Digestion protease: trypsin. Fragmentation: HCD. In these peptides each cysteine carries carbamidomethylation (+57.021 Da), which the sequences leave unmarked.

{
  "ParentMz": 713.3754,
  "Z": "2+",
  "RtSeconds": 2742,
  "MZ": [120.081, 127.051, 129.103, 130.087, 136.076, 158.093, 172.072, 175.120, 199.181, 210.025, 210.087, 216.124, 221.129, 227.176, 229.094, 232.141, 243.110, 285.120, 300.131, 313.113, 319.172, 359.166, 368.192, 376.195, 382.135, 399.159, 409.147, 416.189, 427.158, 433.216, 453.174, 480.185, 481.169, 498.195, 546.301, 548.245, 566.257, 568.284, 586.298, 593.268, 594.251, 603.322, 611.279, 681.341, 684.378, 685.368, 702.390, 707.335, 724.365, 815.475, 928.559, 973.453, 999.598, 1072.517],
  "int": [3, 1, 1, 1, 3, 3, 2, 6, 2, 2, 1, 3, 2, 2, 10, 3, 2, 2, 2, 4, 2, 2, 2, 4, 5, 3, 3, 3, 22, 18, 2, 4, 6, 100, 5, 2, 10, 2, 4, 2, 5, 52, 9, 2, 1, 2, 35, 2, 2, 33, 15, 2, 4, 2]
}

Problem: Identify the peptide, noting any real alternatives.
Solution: [Gln->pyro-Glu]-QSGGNALLVGLGGSGR, confident, 99%

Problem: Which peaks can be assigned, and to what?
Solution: 158.09 y1-NH3, 172.07 int. GN, 175.12 y1, 199.18 int. LL-CO, 227.18 int. LL, 229.09 int. GGN, 232.14 y2, 243.11 int. GNA, 285.12 a4, 300.13 int. GGNA, 313.11 b4, 319.17 y3, 359.17 y4-NH3, 376.20 y4, 409.15 b5-H2O, 416.19 y5-NH3, 427.16 b5, 433.22 y5, 480.19 b6-H2O, 481.17 b6-NH3, 498.20 b6, 546.30 y6, 586.30 y7-NH3, 593.27 b7-H2O, 594.25 b7-NH3, 603.32 y7, 611.28 b7, 684.38 y8-H2O, 685.37 y8-NH3, 702.39 y8, 707.34 b8-NH3, 724.37 b8, 815.48 y9, 928.56 y10, 999.60 y11

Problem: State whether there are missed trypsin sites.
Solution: None present.

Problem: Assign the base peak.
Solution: It is b6 at m/z 498.195: the first 6 residues (QSGGNA), charge 1+.